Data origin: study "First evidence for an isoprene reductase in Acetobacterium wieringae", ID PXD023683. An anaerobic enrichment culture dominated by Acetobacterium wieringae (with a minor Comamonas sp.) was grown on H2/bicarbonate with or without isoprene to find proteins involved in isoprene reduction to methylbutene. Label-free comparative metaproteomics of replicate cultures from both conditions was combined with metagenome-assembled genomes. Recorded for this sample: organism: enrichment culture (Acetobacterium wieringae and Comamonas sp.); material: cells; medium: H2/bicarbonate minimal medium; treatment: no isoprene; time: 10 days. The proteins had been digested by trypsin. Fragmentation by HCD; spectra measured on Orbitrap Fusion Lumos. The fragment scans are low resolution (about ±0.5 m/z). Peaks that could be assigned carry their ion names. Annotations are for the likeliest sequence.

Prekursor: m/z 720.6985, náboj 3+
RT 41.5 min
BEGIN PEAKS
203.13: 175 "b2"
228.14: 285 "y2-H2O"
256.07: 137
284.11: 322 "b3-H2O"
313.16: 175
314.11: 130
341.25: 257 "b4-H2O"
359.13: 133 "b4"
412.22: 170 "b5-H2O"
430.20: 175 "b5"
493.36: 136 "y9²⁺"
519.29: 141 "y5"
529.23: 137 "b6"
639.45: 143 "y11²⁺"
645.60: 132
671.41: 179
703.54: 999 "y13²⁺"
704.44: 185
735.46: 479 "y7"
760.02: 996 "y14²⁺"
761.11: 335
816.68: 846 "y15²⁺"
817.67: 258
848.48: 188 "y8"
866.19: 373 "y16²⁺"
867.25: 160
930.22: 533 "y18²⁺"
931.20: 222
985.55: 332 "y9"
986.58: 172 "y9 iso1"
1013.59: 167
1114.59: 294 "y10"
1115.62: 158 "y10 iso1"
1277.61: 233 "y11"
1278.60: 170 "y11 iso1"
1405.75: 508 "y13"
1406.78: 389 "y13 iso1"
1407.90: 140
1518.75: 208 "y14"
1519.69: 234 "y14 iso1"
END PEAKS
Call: DSVGAVILGAYEHISEGDTVK
Confidence in the match: very high
Elemental formula: C94H150N24O34; Monoisotopic mass: 2159.0746 Da; Mass error: -0.4 ppm; Explained intensity: 81%; Bonds covered: 13 of 20; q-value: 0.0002; Precursor neutral mass: 2159.074 Da